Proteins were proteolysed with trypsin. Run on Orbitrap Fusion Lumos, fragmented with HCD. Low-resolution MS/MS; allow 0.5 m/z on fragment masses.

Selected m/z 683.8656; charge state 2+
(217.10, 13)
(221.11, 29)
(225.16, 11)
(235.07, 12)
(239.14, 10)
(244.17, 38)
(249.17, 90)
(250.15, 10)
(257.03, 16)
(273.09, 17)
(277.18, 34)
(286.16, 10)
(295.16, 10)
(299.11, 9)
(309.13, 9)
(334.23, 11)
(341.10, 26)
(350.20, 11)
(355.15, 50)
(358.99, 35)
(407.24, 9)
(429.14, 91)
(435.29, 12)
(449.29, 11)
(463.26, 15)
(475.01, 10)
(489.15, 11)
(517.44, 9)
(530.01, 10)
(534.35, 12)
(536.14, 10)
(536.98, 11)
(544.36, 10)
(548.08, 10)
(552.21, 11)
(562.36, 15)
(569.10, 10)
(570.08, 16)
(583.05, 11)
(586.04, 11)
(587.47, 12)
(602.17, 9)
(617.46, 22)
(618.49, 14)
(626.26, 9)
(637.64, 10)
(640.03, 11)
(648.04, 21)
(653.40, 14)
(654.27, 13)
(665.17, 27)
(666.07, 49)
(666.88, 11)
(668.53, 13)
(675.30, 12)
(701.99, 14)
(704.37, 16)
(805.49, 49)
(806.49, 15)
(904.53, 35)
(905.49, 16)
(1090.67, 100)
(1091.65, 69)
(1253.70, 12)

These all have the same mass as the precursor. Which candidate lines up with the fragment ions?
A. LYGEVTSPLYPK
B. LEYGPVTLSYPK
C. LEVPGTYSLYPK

LYGEVTSPLYPK, option A. Matched b and y ions stand at 13 for A, 7 for B and 4 for C.

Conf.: 99%
Fragment matches:
mz,ion
244.17,y2
407.24,y3
617.46,y5
704.37,y6
805.49,y7
904.53,y8
517.44,y9++
1090.67,y10
1253.70,y11
277.18,b2
334.23,b3
463.26,b4
562.36,b5
544.36,b5-H2O
249.17,a2
435.29,a4
534.35,a5
806.49,y7 M+1
905.49,y8 M+1
1091.65,y10 M+1